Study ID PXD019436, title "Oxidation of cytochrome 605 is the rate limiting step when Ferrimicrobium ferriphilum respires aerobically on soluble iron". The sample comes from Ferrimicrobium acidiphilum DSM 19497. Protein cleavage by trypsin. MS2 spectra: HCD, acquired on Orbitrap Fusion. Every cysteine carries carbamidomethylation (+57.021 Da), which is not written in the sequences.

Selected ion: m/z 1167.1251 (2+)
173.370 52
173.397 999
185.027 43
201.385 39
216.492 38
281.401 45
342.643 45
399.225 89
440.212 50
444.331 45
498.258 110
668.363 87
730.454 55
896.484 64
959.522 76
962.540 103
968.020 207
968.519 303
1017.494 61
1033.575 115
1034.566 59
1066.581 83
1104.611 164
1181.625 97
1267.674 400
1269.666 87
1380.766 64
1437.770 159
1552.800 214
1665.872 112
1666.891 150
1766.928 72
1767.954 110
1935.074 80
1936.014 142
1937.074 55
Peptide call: VALDPATLDGIYAATMSIELLR [confident, 99%]
Elemental formula: C104H173N25O33S | Calculated mass: 2332.2348 Da | Error: +0.3 ppm | Share of listed intensity explained: 51% | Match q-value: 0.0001 | From protein: Leucine-binding protein domain-containing protein (FEAC_01550, A0A0D8FY18) | Location: 303-324 | Organism: Ferrimicrobium acidiphilum | Observed mass: 2332.236 Da | Stretches of unproven order: V1-D4, P5-A6, T15-M16, S17-R22
Fragment annotation:
y11 1267.674
y18 2+ isotope 968.519
y14 1552.800
y18 2+ 968.020
y10 1104.611
y13 1437.770
y9 1033.575
y15 1665.872
int PATLD 498.258
y8 962.540
b4 399.225
b7 668.363
b11 1066.581
y16 1766.928
y12 1380.766
b9 896.484
y6 730.454